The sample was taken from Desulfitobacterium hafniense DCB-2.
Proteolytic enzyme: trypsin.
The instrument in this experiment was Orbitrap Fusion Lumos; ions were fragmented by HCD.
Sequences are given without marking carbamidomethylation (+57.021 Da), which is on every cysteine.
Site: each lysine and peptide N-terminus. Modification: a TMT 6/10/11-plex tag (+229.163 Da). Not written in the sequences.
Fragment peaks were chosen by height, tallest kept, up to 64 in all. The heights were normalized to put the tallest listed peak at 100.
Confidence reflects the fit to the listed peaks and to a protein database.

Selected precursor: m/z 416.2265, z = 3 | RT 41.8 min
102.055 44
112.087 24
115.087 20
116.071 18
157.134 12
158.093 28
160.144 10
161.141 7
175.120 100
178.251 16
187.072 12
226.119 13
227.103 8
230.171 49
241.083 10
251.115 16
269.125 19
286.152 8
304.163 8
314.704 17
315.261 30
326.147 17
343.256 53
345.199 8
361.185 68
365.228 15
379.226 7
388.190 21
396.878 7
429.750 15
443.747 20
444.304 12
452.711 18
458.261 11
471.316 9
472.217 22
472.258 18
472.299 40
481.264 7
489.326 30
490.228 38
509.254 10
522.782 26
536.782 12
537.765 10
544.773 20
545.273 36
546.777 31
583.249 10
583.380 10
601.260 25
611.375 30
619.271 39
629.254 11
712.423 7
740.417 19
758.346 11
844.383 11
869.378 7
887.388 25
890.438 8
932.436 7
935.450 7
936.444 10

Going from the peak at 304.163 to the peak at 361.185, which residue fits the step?
The spacing of 57.022 matches glycine (G), whose residue mass is 57.021.

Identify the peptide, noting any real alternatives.
IEREEGER [very high, 99%]

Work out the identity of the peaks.
imm. E = 102.055 | imm. R-NH3 = 112.087 | y1-NH3 = 158.093 | y1 = 175.120 | internal EG = 187.072 | tag ion = 230.171 | y2-H2O = 286.152 | y2 = 304.163 | b3++ = 314.704 | a1 = 315.261 | b1 = 343.256 | y3 = 361.185 | b4++ = 379.226 | y6++ = 388.190 | b5++ = 443.747 | a2 = 444.304 | y7++ = 452.711 | y4-H2O = 472.217 | b6++ = 472.258 | b2 = 472.299 | y4 = 490.228 | b7++ = 536.782 | y5-H2O = 601.260 | b3-NH3 = 611.375 | y5 = 619.271 | b4-NH3 = 740.417 | y6-NH3 = 758.346 | y7-NH3 = 887.388